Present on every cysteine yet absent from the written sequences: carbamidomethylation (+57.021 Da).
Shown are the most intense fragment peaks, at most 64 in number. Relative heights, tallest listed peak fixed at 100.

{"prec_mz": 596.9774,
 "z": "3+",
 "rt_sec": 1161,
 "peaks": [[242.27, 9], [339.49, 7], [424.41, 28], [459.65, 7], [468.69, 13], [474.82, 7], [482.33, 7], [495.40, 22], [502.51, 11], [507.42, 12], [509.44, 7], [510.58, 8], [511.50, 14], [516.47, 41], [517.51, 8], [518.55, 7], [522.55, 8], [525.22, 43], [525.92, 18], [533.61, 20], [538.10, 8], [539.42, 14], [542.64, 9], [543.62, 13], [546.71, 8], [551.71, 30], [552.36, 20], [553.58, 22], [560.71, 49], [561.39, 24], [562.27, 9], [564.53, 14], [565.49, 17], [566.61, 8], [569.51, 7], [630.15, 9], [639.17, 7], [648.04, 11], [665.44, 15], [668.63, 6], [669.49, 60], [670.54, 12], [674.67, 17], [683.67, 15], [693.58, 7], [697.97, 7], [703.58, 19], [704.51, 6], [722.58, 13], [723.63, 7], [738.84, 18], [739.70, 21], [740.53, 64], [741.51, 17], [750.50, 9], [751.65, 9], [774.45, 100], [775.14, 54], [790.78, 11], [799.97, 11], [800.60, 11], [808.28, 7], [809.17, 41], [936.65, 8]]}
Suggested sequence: ATPR[Label:13C(6)15N(4)]PDSNSLASSAPATK[Label:13C(6)15N(2)] (85%)
Modified residues: a heavy SILAC label on R4 and a heavy SILAC label on K18; Calculated monoisotopic mass: 1787.9133 Da; Cleavages seen: 6 of 17; Protein's organism: Mus musculus; Neutral mass: 1787.910 Da; Order not fixed by the main ion series: A1-T2, P3-S9, P15-K18
Identified fragments: a3 = 242.27, y4 = 424.41, y5 = 495.40, b10-H2O 2+ or b5-NH3 = 516.47, b10 2+ = 525.22, b11 2+ = 560.71, b13 2+ = 648.04, y14-H2O 2+ = 668.63, y7 = 669.49, y7 13C = 670.54, b14 2+ = 683.67, y8 = 740.53, y8 13C = 741.51, y16 2+ = 809.17, b9 = 936.65

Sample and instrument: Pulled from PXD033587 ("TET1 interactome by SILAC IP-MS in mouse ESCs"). Sample origin: Mus musculus. The study asks whether TET1 has catalytic activity-independent functions at bivalent genes in mouse embryonic stem cells by mapping its protein interactome. FLAG-tagged TET1 immunoprecipitates were compared with empty-vector immunoprecipitates by SILAC, in two label-swapped biological replicates. Conditions of this sample: material: embryonic stem cells; silac mix: empty vector IP (light) vs Tet1 FLAG IP (heavy). The sample was digested using trypsin. Instrument: LTQ Orbitrap Velos; fragmentation: CID. Fragments were measured at unit resolution, so match them within 0.5 m/z.